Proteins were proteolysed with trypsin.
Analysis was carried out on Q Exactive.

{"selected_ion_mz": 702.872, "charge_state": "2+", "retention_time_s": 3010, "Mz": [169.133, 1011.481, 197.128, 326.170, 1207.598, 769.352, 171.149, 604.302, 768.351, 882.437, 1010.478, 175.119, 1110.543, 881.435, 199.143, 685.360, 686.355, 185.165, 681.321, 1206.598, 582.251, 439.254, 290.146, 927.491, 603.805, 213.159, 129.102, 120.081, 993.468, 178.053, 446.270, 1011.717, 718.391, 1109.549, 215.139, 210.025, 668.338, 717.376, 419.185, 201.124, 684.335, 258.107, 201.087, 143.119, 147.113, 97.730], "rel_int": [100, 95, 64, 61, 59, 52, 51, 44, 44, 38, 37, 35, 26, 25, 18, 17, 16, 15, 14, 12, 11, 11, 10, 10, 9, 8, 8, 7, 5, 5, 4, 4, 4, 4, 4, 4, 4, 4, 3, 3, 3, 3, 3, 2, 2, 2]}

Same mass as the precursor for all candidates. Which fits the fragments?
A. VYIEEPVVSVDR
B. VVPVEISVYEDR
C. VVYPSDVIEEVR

It's B: VVPVEISVYEDR. Matched b and y ions by option: 2 for A, 12 for B and 4 for C.

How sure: 99%
Peak annotations: int PVE 326.170; a2 171.149; y6 768.351; y8 1010.478; y1 175.119; y7 881.435; b2 199.143; y5 681.321; y10 1206.598; y4 582.251; int PVEI 439.254; y2 290.146; y10++ 603.805; y9 1109.549; y3 419.185